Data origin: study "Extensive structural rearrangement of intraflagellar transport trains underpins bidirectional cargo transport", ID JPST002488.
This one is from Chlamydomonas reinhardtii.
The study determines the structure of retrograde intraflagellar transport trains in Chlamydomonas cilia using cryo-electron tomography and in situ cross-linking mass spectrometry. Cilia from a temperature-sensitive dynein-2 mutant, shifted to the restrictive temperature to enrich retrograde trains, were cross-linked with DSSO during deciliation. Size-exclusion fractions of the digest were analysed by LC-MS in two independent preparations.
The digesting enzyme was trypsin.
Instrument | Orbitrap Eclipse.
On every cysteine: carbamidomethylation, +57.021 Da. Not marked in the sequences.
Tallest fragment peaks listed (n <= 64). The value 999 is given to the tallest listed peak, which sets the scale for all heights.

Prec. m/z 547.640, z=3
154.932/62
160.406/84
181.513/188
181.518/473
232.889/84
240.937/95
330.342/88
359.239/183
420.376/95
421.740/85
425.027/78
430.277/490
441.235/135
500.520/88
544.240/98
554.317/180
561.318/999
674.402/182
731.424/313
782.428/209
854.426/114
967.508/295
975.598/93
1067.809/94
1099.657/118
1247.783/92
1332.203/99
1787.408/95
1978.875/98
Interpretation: LPTELLDQGLMAALR
Assignment confidence: confident
Alternatives: none found
Modified residues: none
Chemical formula: C72H125N19O22S
Theoretical neutral mass: 1639.8967 Da
Bonds covered: 8 of 14
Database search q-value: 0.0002
From protein: Uncharacterized protein (CHLRE_11g475600v5, A0A2K3D8B9)
Position in protein: 199-213
Species: Chlamydomonas reinhardtii
Neutral mass: 1639.898 Da
Fragment matches:
154.932/62 <?>
160.406/84 <?>
181.513/188 <?>
181.518/473 <?>
232.889/84 <?>
240.937/95 <?>
330.342/88 <?>
359.239/183 <y3>
420.376/95 <?>
421.740/85 <?>
425.027/78 <?>
430.277/490 <y4>
441.235/135 <b4>
500.520/88 <?>
544.240/98 <?>
554.317/180 <b5>
561.318/999 <y5>
674.402/182 <y6>
731.424/313 <y7>
782.428/209 <b7>
854.426/114 <?>
967.508/295 <b9>
975.598/93 <?>
1067.809/94 <?>
1099.657/118 <?>
1247.783/92 <?>
1332.203/99 <?>
1787.408/95 <?>
1978.875/98 <?>